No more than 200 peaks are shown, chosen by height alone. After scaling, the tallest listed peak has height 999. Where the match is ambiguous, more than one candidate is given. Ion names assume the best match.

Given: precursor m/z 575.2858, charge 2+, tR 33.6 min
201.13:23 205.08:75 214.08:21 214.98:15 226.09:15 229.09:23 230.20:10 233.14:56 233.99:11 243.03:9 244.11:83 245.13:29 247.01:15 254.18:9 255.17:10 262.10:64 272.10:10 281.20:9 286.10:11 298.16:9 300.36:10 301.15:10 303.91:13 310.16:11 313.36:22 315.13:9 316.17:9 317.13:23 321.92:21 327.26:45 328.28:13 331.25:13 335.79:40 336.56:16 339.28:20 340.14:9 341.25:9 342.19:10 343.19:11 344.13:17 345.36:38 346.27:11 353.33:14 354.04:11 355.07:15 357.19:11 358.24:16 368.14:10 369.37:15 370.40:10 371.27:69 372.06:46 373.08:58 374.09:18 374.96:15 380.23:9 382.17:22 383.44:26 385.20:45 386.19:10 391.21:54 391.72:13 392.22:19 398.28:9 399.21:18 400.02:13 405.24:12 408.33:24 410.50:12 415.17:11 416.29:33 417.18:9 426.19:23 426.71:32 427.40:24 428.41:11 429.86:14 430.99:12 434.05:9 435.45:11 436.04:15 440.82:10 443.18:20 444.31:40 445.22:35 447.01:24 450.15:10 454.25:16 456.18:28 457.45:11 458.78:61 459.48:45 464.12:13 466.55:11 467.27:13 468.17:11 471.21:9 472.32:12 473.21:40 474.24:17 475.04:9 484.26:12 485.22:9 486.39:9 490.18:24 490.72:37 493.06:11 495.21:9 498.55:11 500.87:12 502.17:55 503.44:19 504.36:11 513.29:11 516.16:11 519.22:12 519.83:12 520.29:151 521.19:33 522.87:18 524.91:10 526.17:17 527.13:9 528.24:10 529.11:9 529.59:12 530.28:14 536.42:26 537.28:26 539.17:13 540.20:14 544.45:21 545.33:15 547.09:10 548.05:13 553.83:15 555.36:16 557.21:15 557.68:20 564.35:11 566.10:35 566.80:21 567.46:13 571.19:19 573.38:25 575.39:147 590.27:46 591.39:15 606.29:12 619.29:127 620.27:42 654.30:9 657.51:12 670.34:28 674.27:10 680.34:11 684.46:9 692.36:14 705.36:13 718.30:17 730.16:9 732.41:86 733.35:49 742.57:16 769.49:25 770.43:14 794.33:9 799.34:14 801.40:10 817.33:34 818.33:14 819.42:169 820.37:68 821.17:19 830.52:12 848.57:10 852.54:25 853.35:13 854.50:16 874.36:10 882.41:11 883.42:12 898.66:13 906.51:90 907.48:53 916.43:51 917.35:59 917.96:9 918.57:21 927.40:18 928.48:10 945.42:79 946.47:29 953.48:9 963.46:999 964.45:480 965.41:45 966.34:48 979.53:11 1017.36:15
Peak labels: 963.46: y9, 964.45: y9 13C, 819.42: y7, 520.29: y4, 619.29: y5, 906.51: y8, 732.41: y6, 244.11: b3, 945.42: y9-18, 820.37: y7 13C, 262.10: y2, 391.21: y3, 907.48: y8 13C, 733.35: y6 13C, 620.27: y5 13C, 521.19: y4 13C
Candidate peptides:
  SVGSSLVEEDK | confident
Mods: none | Calculated mass: 1148.5561 Da | Observed mass: 1148.557 Da | Order not shown by the fragments: S1-V2, D10-K11

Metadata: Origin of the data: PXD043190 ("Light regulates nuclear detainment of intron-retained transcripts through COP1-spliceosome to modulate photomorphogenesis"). The sample was taken from Arabidopsis thaliana. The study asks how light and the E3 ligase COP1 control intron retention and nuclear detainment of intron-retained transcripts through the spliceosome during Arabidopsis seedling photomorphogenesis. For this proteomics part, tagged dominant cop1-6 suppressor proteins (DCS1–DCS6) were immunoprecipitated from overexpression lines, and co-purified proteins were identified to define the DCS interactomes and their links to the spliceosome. Recorded for this sample: genotype: DCS5 overexpression (YFP tag); treatment: immunoprecipitation bait DCS5 (YFP tag). The digest was prepared with trypsin. MS instrument: Orbitrap Fusion | fragmentation: HCD. Fragment masses are of low resolution, good to about 0.5 m/z.